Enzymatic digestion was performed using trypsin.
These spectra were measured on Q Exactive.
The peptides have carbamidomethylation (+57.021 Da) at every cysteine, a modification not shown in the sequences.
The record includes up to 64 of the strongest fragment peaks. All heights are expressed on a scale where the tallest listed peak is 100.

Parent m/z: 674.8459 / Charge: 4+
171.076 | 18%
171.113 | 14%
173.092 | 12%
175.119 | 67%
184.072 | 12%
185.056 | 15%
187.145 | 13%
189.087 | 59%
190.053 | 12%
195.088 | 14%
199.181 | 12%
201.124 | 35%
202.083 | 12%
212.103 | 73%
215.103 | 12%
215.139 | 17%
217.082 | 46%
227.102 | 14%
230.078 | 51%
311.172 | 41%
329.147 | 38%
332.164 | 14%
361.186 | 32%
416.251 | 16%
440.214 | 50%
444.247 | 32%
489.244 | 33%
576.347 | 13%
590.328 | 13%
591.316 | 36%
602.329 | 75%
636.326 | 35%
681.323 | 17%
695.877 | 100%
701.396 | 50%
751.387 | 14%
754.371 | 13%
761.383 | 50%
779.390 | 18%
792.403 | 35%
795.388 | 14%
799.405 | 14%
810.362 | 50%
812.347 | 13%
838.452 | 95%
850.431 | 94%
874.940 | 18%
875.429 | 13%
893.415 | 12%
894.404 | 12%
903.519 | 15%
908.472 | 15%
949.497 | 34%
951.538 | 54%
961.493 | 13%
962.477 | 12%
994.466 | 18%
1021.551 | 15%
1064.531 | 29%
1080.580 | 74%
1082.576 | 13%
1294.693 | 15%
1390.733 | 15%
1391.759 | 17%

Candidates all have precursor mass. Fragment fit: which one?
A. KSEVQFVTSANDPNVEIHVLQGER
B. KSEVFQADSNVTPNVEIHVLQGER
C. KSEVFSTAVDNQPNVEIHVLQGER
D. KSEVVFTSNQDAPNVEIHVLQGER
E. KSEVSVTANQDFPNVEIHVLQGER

KSEVFSTAVDNQPNVEIHVLQGER, listed as C.

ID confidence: 99%
Explained peaks:
175.119,y1 +R
361.186,y3 +GE
489.244,y4 +Q
602.329,y5 +L
701.396,y6 +V
838.452,y7 +H
951.538,y8 +I
1080.580,y9 +E
590.328,y10^2+ +V
1390.733,y12 +PN
695.877,y12^2+
173.092,b3^2+ +KSE
444.247,b4 +V
591.316,b5 +F
779.390,b7 +ST
850.431,b8 +A
949.497,b9 +V
1064.531,b10 +D
751.387,y13-NH3^2+
761.383,b7-H2O
416.251,a4
171.076,int ST-H2O
171.113,int AV
189.087,int ST
202.083,int DN-CO
212.103,int PN
215.103,int VD
217.082,int SE
230.078,int DN
311.172,int PNV
329.147,int VDN
440.214,int PNVE